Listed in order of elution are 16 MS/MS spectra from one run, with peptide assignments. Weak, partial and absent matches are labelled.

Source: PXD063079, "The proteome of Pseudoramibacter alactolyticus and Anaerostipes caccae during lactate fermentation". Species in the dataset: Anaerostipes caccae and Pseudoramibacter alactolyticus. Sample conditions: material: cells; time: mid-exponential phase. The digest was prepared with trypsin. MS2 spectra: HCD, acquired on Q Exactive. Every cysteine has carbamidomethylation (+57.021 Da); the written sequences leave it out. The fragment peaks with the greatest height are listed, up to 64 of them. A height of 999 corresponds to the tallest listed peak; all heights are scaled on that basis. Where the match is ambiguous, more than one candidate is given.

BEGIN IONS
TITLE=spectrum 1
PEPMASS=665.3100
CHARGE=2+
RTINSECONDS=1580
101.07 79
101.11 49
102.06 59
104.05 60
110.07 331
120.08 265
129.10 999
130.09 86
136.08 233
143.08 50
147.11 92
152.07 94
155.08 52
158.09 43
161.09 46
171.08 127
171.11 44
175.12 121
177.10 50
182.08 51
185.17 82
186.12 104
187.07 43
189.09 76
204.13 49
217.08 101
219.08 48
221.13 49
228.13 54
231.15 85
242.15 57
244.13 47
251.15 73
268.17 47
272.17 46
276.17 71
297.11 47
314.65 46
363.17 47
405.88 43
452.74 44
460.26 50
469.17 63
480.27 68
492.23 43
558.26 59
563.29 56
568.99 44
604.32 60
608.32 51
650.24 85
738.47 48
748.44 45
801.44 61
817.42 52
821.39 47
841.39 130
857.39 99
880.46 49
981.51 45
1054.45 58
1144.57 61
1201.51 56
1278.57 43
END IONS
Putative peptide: KFFQIH(ox)SEDY (25%)
Marked peaks: 101.07 immonium Q, 101.11 a(1), 102.06 immonium E, 110.07 immonium H, 120.08 immonium F, 136.08 immonium Y, 182.08 y(1), 276.17 b(2), 297.11 y(2), 452.74 b(7)++, 1054.45 y(8), 1201.51 y(9)

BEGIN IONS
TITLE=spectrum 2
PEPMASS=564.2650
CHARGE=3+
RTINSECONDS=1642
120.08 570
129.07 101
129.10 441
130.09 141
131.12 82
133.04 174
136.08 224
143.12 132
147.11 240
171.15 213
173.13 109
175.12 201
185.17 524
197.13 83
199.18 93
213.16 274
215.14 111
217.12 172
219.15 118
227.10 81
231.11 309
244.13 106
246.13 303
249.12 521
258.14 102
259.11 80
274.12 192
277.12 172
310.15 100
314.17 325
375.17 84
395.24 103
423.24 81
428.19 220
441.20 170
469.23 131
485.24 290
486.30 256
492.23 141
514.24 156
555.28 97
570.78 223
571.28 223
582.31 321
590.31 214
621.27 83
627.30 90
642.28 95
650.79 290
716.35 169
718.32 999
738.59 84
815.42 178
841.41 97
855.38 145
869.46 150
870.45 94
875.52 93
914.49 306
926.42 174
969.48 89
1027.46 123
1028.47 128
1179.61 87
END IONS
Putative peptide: EFLCLTAHPEGCQK at M+1 (99%)
Theoretical neutral mass: 1688.7651 Da
Source protein: Trans-2-enoyl-CoA reductase [NADH] (fabV, B0MCC2)
Protein's organism: Anaerostipes caccae
Marked peaks: 120.08 immonium F, 129.10 y(1)-H2O, 130.09 y(1)-NH3, 133.04 immonium C(cam), 147.11 y(1), 249.12 a(2), 258.14 y(2)-NH3, 259.11 b(2)-H2O, 277.12 b(2), 310.15 int(TAH), 375.17 int(CLT), 423.24 int(LTAH), 428.19 y(7)++, 492.23 y(4), 514.24 y(9)++, 570.78 y(10)++, 571.28 y(10)++ M+1, 621.27 y(5), 642.28 y(11)-NH3++, 650.79 y(11)++, 718.32 y(6), 855.38 y(7), 926.42 y(8), 1027.46 y(9), 1028.47 y(9) M+1

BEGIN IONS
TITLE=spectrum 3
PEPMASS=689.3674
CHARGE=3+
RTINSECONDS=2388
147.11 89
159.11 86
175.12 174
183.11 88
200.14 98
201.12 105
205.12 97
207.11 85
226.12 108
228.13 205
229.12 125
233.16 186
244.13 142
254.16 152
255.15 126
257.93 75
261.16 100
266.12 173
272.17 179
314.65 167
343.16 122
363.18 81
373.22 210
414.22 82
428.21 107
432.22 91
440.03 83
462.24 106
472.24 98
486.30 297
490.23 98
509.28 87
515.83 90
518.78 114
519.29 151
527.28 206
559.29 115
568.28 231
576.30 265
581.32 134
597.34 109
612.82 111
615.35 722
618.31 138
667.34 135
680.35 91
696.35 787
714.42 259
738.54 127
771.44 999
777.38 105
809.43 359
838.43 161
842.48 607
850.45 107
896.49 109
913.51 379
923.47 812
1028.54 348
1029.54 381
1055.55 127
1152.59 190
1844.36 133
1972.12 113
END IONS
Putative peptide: RPNVNDLNLDAAGVELTPR at M+2 (99%)
Theoretical neutral mass: 2063.0760 Da
Source protein: Pyridine nucleotide-disulfide oxidoreductase (ANACAC_02460, B0MFC5)
Protein's organism: Anaerostipes caccae
Marked peaks: 175.12 y(1), 200.14 int(LN-CO), 201.12 int(DL-CO), 228.13 int(LN), 229.12 int(DL), 254.16 b(2), 255.15 y(2)-NH3, 272.17 y(2), 343.16 int(NDL), 373.22 y(3), 462.24 b(8)++, 486.30 y(4), 518.78 b(9)++, 519.29 b(9)++ M+1, 576.30 b(10)++, 597.34 y(5)-H2O, 615.35 y(5), 696.35 b(6), 714.42 y(6), 771.44 y(7), 809.43 b(7), 842.48 y(8), 896.49 y(9)-NH3, 913.51 y(9), 923.47 b(8), 1028.54 y(10), 1029.54 y(10) M+1

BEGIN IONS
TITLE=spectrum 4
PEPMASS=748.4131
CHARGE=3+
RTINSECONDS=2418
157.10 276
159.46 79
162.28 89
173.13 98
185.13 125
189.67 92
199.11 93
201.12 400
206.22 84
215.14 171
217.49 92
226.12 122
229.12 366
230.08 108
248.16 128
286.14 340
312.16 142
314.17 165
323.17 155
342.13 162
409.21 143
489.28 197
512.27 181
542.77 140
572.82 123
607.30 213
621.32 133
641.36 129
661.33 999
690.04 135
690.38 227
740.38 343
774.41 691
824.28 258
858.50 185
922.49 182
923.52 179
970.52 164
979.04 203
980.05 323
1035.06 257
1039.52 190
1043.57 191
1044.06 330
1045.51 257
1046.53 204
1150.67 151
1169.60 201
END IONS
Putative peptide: GVELEIRPVATDNKIDLMTK at M+1 (75%)
Marked peaks: 157.10 b(2), 248.16 y(2), 286.14 b(3), 607.30 y(5), 641.36 b(6), 922.49 y(16)++, 923.52 b(17)-H2O++, 970.52 y(17)-NH3++, 979.04 y(17)++, 1035.06 y(18)-NH3++, 1043.57 y(18)++

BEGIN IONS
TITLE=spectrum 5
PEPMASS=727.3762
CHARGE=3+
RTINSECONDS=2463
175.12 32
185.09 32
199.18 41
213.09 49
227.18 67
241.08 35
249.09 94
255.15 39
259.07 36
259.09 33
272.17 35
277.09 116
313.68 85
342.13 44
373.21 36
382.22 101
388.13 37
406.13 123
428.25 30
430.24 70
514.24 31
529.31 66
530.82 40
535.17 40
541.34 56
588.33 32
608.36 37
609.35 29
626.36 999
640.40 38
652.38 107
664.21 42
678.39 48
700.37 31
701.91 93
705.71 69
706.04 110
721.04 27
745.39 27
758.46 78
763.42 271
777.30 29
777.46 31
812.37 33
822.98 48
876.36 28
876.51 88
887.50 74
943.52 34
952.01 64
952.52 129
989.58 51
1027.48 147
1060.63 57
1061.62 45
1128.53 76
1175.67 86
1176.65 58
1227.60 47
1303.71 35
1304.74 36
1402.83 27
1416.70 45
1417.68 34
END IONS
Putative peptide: M(ox)EEEELVKDALLHPVGTPR at M+1 (99%)
Theoretical neutral mass: 2178.0991 Da
Source protein: Uncharacterized protein (ANACAC_01344, B0MCQ2)
Protein's organism: Anaerostipes caccae
Marked peaks: 175.12 y(1), 199.18 int(LL-CO), 213.09 b(2)-CH4SO, 227.18 int(LL), 241.08 int(EE-H2O), 249.09 a(2), 255.15 y(2)-NH3, 259.07 b(2)-H2O, 259.09 int(EE), 272.17 y(2), 277.09 b(2), 313.68 y(6)++, 342.13 b(3)-CH4SO, 373.21 y(7)-H2O++, 382.22 y(7)++, 388.13 int(EEE), 406.13 b(3), 428.25 int(KDAL), 430.24 y(4), 529.31 y(5), 530.82 y(10)++, 535.17 b(4), 588.33 y(11)++, 608.36 y(6)-H2O, 626.36 y(6), 652.38 y(12)++, 664.21 b(5), 701.91 y(13)++, 705.71 prec-CH4SO+++, 706.04 prec-CH4SO+++ M+1, 721.04 prec-H2O+++, 758.46 y(14)++, 763.42 y(7), 777.30 b(6), 812.37 b(7)-CH4SO, 822.98 y(15)++, 876.36 b(7), 876.51 y(8), 887.50 y(16)++, 943.52 y(17)-NH3++, 952.01 y(17)++, 952.52 y(17)++ M+1, 989.58 y(9), 1060.63 y(10), 1175.67 y(11), 1402.83 y(13), 1416.70 b(12)

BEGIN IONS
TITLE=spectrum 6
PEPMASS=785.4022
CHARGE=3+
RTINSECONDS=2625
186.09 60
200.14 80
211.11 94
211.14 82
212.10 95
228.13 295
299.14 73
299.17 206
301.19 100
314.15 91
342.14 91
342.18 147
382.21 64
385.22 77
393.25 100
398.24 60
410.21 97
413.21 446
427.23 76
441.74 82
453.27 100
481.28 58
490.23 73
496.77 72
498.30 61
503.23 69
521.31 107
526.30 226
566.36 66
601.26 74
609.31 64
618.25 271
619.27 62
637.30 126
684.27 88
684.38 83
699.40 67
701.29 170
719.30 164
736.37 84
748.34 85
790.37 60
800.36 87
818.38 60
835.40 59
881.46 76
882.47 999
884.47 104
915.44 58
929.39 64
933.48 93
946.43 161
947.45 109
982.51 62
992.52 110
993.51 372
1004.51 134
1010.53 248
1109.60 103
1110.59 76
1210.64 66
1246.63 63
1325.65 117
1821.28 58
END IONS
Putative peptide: VQNAIPNSGFDTVQPTYQFVK at M+1 (99%)
Theoretical neutral mass: 2352.1750 Da
Source protein: ribose-phosphate diphosphokinase (prs, B0MG66)
Protein's organism: Anaerostipes caccae
Marked peaks: 186.09 int(NA), 200.14 a(2), 211.11 b(2)-NH3, 211.14 int(IP), 212.10 int(PN), 228.13 b(2), 299.14 int(PNS), 299.17 int(NAI), 314.15 int(QNA), 342.18 b(3), 385.22 a(4), 393.25 y(3), 413.21 b(4), 427.23 int(QNAI), 441.74 y(7)++, 490.23 int(QPTY), 496.77 y(8)-H2O++, 498.30 a(5), 503.23 int(PNSGF), 521.31 y(4), 526.30 b(5), 618.25 int(PNSGFD), 637.30 int(PTYQF), 684.38 y(5), 736.37 int(PTYQFV), 881.46 b(9), 882.47 y(7), 992.52 y(8)-H2O, 993.51 y(8)-NH3, 1010.53 y(8), 1109.60 y(9), 1210.64 y(10), 1325.65 b(13)-H2O

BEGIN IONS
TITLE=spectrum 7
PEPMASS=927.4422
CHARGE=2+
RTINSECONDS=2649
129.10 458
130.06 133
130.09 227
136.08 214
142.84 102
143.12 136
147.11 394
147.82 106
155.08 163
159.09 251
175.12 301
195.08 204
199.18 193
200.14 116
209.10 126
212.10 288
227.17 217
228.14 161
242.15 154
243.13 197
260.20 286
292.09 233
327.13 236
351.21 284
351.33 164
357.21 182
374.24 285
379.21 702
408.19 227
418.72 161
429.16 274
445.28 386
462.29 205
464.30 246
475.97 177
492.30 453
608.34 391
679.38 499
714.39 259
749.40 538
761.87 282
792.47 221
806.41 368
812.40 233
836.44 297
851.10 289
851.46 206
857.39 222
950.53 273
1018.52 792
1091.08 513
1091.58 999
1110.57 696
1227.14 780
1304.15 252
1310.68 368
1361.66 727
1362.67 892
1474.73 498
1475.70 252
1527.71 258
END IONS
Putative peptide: NPDTDSICSAIAYANLK at M+1 (99%)
Theoretical neutral mass: 1851.8673 Da
Source protein: inorganic diphosphatase (ANACAC_00651, B0MAS5)
Protein's organism: Anaerostipes caccae
Marked peaks: 129.10 y(1)-H2O, 130.09 y(1)-NH3, 136.08 immonium Y, 147.11 y(1), 195.08 b(2)-NH3, 212.10 b(2), 260.20 y(2), 327.13 b(3), 357.21 y(3)-NH3, 374.24 y(3), 429.16 int(PDTD), 445.28 y(4), 608.34 y(5), 679.38 y(6), 792.47 y(7), 812.40 y(15)-H2O++, 950.53 y(9), 1110.57 y(10), 1310.68 y(12)

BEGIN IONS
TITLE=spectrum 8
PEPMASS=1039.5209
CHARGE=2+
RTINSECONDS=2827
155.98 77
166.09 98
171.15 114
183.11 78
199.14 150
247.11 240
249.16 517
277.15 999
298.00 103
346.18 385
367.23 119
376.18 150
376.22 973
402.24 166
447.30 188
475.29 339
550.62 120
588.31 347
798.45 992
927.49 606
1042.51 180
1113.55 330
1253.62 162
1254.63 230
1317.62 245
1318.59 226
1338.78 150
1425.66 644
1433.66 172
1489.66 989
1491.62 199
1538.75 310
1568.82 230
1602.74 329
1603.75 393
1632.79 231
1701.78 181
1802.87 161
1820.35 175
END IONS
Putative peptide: YIVVLGDGM(ox)ADEPIGELGGR at M+1 (99%)
Theoretical neutral mass: 2076.0198 Da
Source protein: Homoserine kinase (ANACAC_03243, B0MH06)
Protein's organism: Anaerostipes caccae
Marked peaks: 171.15 int(VV-CO), 199.14 int(VV), 249.16 a(2), 277.15 b(2), 376.22 b(3), 402.24 y(4), 447.30 a(4), 475.29 b(4), 588.31 y(6), 798.45 y(8), 927.49 y(9), 1042.51 y(10), 1113.55 y(11), 1317.62 y(13), 1425.66 y(15)-CH4SO, 1489.66 y(15), 1538.75 y(16)-CH4SO, 1602.74 y(16), 1603.75 y(16) M+1

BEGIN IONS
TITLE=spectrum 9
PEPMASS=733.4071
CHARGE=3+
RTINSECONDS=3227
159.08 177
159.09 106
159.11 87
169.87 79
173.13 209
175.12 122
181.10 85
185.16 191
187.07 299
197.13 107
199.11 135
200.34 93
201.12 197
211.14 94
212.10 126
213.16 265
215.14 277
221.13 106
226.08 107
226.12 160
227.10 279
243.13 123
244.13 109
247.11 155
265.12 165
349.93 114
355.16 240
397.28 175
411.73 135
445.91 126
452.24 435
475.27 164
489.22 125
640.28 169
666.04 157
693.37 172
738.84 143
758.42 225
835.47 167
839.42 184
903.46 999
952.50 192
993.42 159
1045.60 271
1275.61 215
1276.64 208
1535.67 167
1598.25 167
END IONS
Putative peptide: IVIALGGNALGDSLPEQMTAVK at M+1 (60%)
Marked peaks: 159.11 y(3)++, 185.16 a(2), 201.12 y(4)-NH3++, 213.16 b(2), 355.16 int(PEQ), 397.28 b(4), 452.24 y(8)++, 903.46 y(8), 1275.61 y(12)

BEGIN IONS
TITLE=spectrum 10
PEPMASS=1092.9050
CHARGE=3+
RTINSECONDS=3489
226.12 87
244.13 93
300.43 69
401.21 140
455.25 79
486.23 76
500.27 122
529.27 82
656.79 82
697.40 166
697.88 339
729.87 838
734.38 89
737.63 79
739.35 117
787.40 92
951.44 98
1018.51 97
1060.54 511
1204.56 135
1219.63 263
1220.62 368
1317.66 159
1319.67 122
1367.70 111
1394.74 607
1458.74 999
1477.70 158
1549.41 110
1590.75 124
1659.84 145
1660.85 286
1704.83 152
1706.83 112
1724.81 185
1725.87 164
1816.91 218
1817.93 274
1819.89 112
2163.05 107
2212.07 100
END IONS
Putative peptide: GTDLLTGEEKDFGGGLLIPPYQAM(ox)IIQPER at M+2 (55%)
Marked peaks: 401.21 y(3), 486.23 int(PPYQ), 500.27 b(5), 529.27 y(4), 697.88 y(12)-CH4SO++, 729.87 y(12)++, 739.35 b(15)++, 787.40 b(8), 1394.74 y(12)-CH4SO, 1458.74 y(12), 1477.70 b(15), 1590.75 b(16), 1816.91 b(18)

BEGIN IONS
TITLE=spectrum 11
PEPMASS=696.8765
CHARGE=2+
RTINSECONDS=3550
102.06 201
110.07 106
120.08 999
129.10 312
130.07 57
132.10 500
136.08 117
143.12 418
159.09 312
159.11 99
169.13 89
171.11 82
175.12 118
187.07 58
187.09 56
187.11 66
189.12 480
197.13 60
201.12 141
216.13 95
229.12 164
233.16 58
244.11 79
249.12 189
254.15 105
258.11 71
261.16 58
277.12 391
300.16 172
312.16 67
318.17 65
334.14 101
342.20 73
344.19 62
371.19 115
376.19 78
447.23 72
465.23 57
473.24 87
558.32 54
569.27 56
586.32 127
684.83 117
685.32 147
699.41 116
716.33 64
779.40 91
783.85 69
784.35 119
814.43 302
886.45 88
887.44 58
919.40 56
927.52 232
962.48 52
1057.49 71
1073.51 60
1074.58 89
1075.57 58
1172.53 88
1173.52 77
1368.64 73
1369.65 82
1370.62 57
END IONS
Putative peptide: SKQEILDIFEGI at M+1 (99%)
Theoretical neutral mass: 1390.7344 Da
Source protein: Mannitol-specific phosphotransferase enzyme IIA component (ANACAC_01655, B0MDL2)
Protein's organism: Anaerostipes caccae
Marked peaks: 102.06 immonium E, 120.08 immonium F, 132.10 y(1), 171.11 y(2)-H2O, 189.12 y(2), 216.13 b(2), 300.16 y(3)-H2O, 318.17 y(3), 334.14 int(FEG), 342.20 int(ILD), 344.19 b(3), 371.19 int(QEI), 376.19 int(DIF), 447.23 y(4)-H2O, 465.23 y(4), 473.24 b(4), 586.32 b(5), 699.41 b(6), 814.43 b(7), 927.52 b(8), 1074.58 b(9)

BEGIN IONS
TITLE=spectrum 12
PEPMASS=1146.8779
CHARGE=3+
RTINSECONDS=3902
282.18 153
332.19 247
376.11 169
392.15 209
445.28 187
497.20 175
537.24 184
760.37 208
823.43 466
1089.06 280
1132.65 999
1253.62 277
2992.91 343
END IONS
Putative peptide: DSPTM(ox)YQAVLTGNAAACFEDFPVISYQIGQK at M+1 (50%) or DSP(ox)TMYQAVLTGNAAACFEDFPVISYQIGQK at M+1 (5%)
The fragments leave the site open.
Marked peaks for the leading candidate: 332.19 y(3), 445.28 y(4), 823.43 y(7), 1132.65 y(10)

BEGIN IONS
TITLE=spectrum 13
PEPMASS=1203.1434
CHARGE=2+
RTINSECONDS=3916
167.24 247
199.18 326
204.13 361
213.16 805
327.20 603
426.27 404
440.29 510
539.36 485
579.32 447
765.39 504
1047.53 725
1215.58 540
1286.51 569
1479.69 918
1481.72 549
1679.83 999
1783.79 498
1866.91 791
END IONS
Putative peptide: VLVNLWTVDNEEKVWDFIGK at M+1 (90%)
Theoretical neutral mass: 2403.2474 Da
Source protein: Bacterial group 2 Ig-like protein (ANACAC_00212, B0M9B0)
Protein's organism: Anaerostipes caccae
Marked peaks: 204.13 y(2), 213.16 b(2), 327.20 int(LVN), 426.27 b(4), 539.36 b(5), 579.32 y(5), 765.39 y(6), 1479.69 y(12), 1679.83 y(14)

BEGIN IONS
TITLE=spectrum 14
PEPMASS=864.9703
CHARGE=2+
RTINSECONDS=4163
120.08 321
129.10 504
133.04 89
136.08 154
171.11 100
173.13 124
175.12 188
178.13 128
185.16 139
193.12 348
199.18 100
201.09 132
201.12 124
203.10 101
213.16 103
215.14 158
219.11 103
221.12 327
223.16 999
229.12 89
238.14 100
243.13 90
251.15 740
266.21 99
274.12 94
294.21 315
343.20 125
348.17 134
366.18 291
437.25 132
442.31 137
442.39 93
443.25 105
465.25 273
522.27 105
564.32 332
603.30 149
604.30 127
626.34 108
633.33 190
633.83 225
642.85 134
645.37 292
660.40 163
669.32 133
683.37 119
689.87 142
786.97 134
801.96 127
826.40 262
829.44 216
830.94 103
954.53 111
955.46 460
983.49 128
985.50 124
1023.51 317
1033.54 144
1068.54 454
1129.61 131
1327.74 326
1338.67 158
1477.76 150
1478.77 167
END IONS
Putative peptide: HIDVVFDEIKSILEA at M+1 (99%)
Theoretical neutral mass: 1726.9142 Da
Source protein: Adenylate kinase (adk, B0MGV8)
Protein's organism: Anaerostipes caccae
Marked peaks: 120.08 immonium F, 173.13 int(SI-CO), 201.09 y(2)-H2O, 201.12 int(SI), 215.14 int(EI-CO), 223.16 a(2), 229.12 int(ID), 243.13 int(EI), 251.15 b(2), 348.17 b(3)-H2O, 366.18 b(3), 437.25 a(4), 442.31 int(IKSI), 443.25 y(8)-NH3++, 465.25 b(4), 564.32 b(5), 633.33 b(11)-H2O++, 633.83 b(11)-H2O++ M+1, 660.40 y(6), 689.87 b(12)-H2O++, 826.40 b(7), 955.46 b(8), 1068.54 b(9)

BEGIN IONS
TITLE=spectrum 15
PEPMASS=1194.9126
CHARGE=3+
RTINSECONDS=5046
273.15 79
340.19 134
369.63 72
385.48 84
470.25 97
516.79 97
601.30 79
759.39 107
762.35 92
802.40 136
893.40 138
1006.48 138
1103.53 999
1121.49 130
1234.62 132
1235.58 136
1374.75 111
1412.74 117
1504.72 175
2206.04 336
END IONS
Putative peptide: FAIENPELTM(ox)TLPPFQTACGIIDIMSHSFER at M+1 (50%) or FAIENP(ox)ELTMTLPPFQTACGIIDIMSHSFER at M+1 (5%)
The fragments leave the site open.
Marked peaks for the leading candidate: 762.35 y(6), 893.40 y(7), 1006.48 y(8), 1103.53 y(19)++, 1121.49 y(9), 2206.04 y(19)

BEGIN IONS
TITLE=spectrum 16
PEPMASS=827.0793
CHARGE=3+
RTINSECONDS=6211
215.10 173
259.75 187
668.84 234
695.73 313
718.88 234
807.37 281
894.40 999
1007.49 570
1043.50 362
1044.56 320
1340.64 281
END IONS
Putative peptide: IGIIGAMEEEVESLISSMENAQK at M+1 (60%)
Marked peaks: 668.84 y(12)++, 807.37 y(7), 894.40 y(8), 1007.49 y(9), 1043.50 b(10), 1340.64 b(13)-H2O